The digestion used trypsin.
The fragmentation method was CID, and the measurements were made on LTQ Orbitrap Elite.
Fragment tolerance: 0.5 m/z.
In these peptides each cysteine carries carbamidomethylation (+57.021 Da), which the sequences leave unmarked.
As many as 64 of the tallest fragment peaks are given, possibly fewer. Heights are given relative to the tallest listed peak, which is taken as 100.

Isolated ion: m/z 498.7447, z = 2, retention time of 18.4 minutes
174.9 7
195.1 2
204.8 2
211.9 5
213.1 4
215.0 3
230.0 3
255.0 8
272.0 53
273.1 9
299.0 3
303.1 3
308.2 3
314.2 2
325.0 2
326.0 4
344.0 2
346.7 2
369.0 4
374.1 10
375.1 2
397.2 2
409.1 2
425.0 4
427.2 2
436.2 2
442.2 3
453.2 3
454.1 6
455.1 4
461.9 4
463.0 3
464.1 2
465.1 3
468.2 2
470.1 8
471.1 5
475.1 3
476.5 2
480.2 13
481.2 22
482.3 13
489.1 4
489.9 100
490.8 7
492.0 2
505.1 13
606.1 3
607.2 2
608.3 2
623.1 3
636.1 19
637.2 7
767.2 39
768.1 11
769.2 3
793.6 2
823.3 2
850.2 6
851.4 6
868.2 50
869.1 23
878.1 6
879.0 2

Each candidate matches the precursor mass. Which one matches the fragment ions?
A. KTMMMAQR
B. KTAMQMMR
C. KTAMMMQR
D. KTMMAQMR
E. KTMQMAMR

A; KTMMMAQR.

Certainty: almost certain
Marked peaks: y1 at 174.9, b2-H2O at 211.9, b2 at 230.0, y2 at 303.1, b3-NH3 at 344.0, y3 at 374.1, y3 isotope at 375.1, b4-NH3 at 475.1, prec-H2O++ at 489.9, y4 at 505.1, b5-NH3 at 606.1, b5 at 623.1, y5 at 636.1, y5 isotope at 637.2, y6 at 767.2, y6 isotope at 768.1, y7-H2O at 850.2, y7 at 868.2, y7 isotope at 869.1